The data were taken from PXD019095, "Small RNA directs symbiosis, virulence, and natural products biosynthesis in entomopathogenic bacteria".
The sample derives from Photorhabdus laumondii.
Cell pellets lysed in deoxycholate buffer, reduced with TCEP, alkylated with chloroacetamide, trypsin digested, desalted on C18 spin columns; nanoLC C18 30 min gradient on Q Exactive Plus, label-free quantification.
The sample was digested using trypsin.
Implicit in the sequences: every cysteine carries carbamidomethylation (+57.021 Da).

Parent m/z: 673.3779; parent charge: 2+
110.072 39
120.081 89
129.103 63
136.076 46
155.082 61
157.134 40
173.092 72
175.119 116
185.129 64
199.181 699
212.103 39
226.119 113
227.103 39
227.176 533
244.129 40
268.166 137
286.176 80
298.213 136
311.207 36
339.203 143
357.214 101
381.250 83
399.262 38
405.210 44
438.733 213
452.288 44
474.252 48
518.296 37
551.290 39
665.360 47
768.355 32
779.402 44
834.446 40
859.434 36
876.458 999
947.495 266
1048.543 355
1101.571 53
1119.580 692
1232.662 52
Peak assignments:
- y1, 175.119
- y3, 405.210
- y4, 518.296
- y5, 665.360
- y6, 779.402
- y7, 876.458
- y7^2+, 438.733
- y8, 947.495
- y8^2+, 474.252
- y9, 1048.543
- y10, 1119.580
- y11, 1232.662
- b2, 227.176
- b3, 298.213
- b4, 399.262
- y7-NH3, 859.434
- y10-H2O, 1101.571
- y10-H2O^2+, 551.290
- b4-H2O, 381.250
- b5-H2O, 452.288
- a2, 199.181
- AT-H2O internal, 155.082
- LA-CO internal, 157.134
- AT internal, 173.092
- LA internal, 185.129
- PN internal, 212.103
- ATA-H2O internal, 226.119
- ATA internal, 244.129
- LAT-H2O internal, 268.166
- LAT internal, 286.176
- LATA internal, 357.214
- imm. F, 120.081
Leading candidate: ILATAPNFLTER, 99%
Mods: none; Elemental formula: C61H100N16O18; Calculated monoisotopic mass: 1344.7402 Da; Error: +0.8 ppm; Backbone bonds with an ion: 10 of 11; Source protein: Ribosomal protein uL3 glutamine methyltransferase (prmB, A0A6L9JMY0); Location: 244-255; Organism: Photorhabdus laumondii; Observed mass: 1344.741 Da; Residues the ladder does not order: T10-E11